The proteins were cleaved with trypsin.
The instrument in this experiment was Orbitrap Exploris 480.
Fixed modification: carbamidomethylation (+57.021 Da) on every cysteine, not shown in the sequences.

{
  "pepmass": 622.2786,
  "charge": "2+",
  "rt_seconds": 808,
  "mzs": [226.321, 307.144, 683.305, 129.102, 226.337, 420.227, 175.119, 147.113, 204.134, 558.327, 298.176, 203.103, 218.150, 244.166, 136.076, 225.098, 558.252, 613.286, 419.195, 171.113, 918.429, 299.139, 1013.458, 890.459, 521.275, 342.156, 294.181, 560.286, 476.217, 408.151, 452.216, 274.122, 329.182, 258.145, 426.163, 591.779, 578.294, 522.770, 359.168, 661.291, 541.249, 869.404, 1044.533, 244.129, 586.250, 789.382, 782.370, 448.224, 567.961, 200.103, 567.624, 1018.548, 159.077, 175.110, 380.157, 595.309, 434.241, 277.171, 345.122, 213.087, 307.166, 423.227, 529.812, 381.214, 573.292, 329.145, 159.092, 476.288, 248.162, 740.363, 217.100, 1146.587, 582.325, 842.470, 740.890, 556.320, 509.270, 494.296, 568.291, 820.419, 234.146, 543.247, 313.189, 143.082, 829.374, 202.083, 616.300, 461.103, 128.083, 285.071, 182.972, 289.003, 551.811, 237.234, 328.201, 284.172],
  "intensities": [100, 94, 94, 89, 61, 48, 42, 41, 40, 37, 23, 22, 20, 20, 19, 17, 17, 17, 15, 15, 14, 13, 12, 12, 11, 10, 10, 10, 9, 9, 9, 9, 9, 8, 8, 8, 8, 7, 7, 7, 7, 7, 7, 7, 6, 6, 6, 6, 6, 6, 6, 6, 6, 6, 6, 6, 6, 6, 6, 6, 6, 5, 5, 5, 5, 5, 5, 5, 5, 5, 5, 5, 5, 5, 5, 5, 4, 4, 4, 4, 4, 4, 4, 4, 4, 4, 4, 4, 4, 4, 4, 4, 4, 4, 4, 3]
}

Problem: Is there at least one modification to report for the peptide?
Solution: No modification to report.

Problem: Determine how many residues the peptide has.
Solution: 11 residues long.

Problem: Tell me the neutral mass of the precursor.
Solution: 1242.543 Da, i.e. (m/z − 1.00728) × 2.

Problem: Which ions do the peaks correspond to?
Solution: y(1) +R (175.119), y(4) +HNC (586.250), y(5) +P (683.305), y(5) 2+ (342.156), y(6) +V (782.370), y(7) +S (869.404), y(9) +GS (1013.458), b(2)-H2O (213.087), a(2) (203.103)

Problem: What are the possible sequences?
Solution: ETGSSVPHNCR
How sure: secure, 99%

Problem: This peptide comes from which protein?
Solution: Ribonuclease 4 (Rnase4, O55004), residues 111 to 121.

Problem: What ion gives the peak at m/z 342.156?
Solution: The peak at m/z 342.156 is y(5) 2+: the last 5 residues (PHNCR), charge 2+.

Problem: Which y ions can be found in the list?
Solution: y1, y4, y5, y6, y7 and y9.